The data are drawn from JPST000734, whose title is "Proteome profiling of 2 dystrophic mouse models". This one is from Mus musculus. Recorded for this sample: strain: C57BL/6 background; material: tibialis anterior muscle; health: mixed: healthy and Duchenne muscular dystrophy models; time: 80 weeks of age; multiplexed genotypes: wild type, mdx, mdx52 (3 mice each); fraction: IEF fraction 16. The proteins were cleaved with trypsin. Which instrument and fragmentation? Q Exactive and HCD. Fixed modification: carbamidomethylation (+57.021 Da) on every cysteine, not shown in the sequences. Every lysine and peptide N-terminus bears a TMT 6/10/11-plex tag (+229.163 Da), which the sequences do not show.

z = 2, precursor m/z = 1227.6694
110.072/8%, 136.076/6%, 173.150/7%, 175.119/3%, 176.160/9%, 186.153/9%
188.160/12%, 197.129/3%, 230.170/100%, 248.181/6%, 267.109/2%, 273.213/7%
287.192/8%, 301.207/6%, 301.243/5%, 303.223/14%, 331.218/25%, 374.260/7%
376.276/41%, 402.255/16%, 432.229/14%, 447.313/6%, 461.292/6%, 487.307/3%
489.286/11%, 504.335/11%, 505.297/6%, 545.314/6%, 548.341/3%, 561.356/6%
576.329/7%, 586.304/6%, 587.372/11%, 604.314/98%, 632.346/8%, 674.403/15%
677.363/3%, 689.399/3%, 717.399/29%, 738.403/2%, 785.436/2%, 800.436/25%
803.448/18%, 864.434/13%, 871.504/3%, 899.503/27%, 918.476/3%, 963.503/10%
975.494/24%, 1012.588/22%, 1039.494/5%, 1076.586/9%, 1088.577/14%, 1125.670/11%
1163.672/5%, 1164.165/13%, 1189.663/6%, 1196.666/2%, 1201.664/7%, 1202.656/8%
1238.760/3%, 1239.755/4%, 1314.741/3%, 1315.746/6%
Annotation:
  376.276 y1+
  504.335 y2+
  738.403 y4+
  1039.494 y7+
  331.218 b1+
  402.255 b2+
  489.286 b3+
  604.314 b4+
  717.399 b5+
  864.434 b6+
  963.503 b7+
  1076.586 b8+
  1189.663 b9+
  487.307 y2-NH3+
  587.372 y3-CH4SO+
  674.403 y4-CH4SO+
  803.448 y5-CH4SO+
  918.476 y6-CH4SO+
  975.494 y7-CH4SO+
  1088.577 y8-CH4SO+
  1201.664 y9-CH4SO+
  1314.741 y10-CH4SO+
  586.304 b4-H2O+
  800.436 b6-CH4SO+
  899.503 b7-CH4SO+
  1012.588 b8-CH4SO+
  1125.670 b9-CH4SO+
  1238.760 b10-CH4SO+
  303.223 a1+
  374.260 a2+
  461.292 a3+
  689.399 a5+
  230.170 intact tag
  1239.755 b10-CH4SO+ isotope
Match: TASDLM[Oxidation]VLLLLGDESM[Oxidation]QK
Assignment confidence: almost certain, 99%
Elemental formula: C100[13C]8H186N22[15N]2O35S2; Intensity explained: 76%; Cleavages seen: 13 of 17; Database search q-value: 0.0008; Precursor neutral mass: 2453.324 Da; Order not fixed by the main ion series: G12-E14, S15-M16